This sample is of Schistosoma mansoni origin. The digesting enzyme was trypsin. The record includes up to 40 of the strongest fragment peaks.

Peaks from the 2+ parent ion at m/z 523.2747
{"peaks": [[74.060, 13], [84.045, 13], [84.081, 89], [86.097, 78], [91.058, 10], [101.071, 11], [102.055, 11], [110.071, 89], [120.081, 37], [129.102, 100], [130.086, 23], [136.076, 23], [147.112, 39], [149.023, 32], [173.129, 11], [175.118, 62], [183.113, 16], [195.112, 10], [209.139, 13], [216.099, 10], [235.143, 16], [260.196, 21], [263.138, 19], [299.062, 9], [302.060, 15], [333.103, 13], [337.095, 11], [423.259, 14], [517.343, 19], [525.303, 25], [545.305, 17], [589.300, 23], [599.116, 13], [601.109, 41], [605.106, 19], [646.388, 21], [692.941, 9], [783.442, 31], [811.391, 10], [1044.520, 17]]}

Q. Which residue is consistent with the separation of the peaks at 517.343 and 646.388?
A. Observed 129.045, residue mass 129.043, matched to glutamate (E).

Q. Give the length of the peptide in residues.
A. Peptide length = 8 residues.

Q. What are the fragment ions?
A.
74.060,imm. T
84.045,imm. E-H2O
84.081,imm. K-NH3
86.097,imm. L/I
102.055,imm. E
110.071,imm. H
120.081,imm. F
175.118,y1
517.343,y4
646.388,y5
783.442,y6

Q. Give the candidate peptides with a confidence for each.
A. FDHETLKR (confidence 98%)